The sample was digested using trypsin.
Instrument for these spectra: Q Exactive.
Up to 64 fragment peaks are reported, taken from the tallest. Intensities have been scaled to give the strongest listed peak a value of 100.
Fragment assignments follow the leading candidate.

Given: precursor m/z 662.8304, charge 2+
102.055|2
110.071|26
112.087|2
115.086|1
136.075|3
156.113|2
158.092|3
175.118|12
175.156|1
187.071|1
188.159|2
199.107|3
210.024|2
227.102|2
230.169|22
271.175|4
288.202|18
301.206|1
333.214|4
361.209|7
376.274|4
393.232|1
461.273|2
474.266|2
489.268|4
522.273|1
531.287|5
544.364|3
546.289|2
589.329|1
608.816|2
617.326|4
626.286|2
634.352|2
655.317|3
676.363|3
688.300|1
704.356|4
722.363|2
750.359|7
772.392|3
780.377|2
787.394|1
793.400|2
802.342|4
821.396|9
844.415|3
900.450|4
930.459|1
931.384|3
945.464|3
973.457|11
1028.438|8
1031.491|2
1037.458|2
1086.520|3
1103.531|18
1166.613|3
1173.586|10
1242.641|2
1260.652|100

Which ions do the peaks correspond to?
175.118: y1 +R, 288.202: y2 +L, 474.266: y4 +GE, 361.209: b1 +[TMT6plex]-M, 489.268: b2 +Q, 546.289: b3 +G, 617.326: b4 +A, 704.356: b5 +S, 1037.458: b8 +M[Oxidation]GE, 158.092: y1-NH3, 271.175: y2-NH3, 772.392: y8-CH4SO, 900.450: y9-CH4SO, 787.394: b6-CH4SO, 844.415: b7-CH4SO, 973.457: b8-CH4SO, 333.214: a1, 461.273: a2, 589.329: a4, 676.363: a5, 102.055: Imm-E, 112.087: Imm-R-NH3, 230.169: tag ion

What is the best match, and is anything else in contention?
[TMT6plex]-MQGASM[Oxidation]GELR
Confidence: very strong, 99%